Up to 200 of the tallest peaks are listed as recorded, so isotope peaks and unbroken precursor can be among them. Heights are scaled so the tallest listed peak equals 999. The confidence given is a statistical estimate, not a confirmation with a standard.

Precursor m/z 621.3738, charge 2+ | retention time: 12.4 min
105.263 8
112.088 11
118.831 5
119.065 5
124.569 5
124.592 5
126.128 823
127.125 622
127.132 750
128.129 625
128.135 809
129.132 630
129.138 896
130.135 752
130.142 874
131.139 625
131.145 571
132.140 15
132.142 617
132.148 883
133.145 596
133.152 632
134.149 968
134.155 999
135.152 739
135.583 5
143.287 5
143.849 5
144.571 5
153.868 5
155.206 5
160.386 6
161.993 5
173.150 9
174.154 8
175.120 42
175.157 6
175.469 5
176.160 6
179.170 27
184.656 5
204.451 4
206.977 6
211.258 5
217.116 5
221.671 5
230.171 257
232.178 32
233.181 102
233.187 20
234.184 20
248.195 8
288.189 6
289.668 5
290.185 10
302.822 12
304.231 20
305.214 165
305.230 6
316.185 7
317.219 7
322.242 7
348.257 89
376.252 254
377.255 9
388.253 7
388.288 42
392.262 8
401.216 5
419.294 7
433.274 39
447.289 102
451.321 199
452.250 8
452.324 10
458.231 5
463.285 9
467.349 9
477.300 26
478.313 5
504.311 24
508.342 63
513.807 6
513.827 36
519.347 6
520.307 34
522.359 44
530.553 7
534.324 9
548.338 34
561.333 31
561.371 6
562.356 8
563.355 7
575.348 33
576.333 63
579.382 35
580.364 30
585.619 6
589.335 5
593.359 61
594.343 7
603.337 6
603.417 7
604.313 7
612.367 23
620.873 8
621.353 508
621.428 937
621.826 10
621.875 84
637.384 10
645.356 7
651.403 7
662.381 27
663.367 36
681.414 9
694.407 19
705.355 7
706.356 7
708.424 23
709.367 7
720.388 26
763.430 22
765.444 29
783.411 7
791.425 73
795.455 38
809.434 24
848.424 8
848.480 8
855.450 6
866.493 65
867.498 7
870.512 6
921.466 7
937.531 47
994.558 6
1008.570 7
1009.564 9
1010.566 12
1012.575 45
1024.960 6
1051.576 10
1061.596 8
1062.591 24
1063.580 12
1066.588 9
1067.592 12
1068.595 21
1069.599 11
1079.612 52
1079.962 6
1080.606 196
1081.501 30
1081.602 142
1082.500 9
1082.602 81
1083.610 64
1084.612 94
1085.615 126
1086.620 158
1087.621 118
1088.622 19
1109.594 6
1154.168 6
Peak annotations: 451.32 y1, 522.36 y2, 651.40 y3, 708.42 y4, 795.46 y5, 866.49 y6, 376.25 b1, 447.29 b2, 534.32 b3, 720.39 b5, 791.43 b6, 848.48 y6-H2O, 348.26 a1, 419.29 a2, 763.43 a6, 612.37 prec-H2O++, 305.21 whole tag, 126.13 reporter ion, 127.13 reporter ion, 127.13 reporter ion, 128.13 reporter ion, 128.14 reporter ion, 129.13 reporter ion, 129.14 reporter ion, 130.14 reporter ion, 130.14 reporter ion, 131.14 reporter ion, 131.15 reporter ion, 132.14 reporter ion, 132.14 reporter ion, 132.15 reporter ion, 133.15 reporter ion, 133.15 reporter ion, 134.15 reporter ion, 134.16 reporter ion, 135.15 reporter ion, 377.26 b1 isotope, 452.32 y1 isotope, 867.50 y6 isotope
First choice: (+304.21)-AASGEAK(+304.21), 60% or (+304.21)-ATGAGEK(+304.21), 15%

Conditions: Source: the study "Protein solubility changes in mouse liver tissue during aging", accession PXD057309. Source species: Mus musculus. The sample: run type: fraction series; material: liver; fraction: 31. Digestion enzyme: trypsin. Fragmentation: HCD; instrument: Orbitrap Exploris 480.